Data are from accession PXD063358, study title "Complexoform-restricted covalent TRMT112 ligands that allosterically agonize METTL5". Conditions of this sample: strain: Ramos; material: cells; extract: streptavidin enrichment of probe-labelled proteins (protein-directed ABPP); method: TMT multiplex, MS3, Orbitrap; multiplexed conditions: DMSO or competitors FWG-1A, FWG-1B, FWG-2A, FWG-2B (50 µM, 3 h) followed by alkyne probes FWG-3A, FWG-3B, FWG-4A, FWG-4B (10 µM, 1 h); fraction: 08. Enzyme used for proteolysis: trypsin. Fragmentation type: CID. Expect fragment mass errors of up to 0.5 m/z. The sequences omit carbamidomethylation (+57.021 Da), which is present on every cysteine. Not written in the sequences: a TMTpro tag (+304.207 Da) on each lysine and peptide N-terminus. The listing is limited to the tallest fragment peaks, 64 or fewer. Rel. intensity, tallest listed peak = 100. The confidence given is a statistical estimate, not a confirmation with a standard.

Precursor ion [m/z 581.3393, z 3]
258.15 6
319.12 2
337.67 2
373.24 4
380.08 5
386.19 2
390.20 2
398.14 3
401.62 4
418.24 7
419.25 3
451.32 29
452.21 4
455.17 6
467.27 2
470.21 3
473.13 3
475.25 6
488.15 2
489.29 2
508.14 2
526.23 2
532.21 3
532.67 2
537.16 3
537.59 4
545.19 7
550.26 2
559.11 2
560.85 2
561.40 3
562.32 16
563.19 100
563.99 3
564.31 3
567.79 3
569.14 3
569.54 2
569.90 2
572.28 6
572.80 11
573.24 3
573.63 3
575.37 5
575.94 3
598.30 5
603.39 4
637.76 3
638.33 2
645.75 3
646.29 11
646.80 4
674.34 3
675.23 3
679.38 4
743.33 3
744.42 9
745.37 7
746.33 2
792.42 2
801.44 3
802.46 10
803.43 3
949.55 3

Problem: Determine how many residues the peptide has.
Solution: Length: 11 residues.

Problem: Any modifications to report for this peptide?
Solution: Nope.

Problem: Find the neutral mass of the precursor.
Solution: 1740.996 Da, i.e. (m/z − 1.00728) × 3.

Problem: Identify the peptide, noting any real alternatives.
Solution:
- LANAAGFNVEK 99%

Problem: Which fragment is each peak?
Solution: b5++ = 373.24, b1 = 418.24, b1 isotope = 419.25, y1 = 451.32, y1 isotope = 452.21, b7++ = 475.25, b2 = 489.29, y2-H2O = 562.32, y2-NH3 = 563.19, b9-H2O++ = 572.80, b3 = 603.39, b10++ = 646.29, b4 = 674.34, y3 = 679.38, b6 = 802.46, b6 isotope = 803.43, b7 = 949.55

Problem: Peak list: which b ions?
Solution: b1, b2, b3, b4, b5, b6, b7 and b10.

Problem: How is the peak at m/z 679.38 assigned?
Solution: The signal at m/z 679.38 corresponds to y3, namely the last 3 residues (VEK), charge 1+.

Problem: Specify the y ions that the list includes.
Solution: y1 and y3.

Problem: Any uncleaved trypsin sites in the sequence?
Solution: No, none.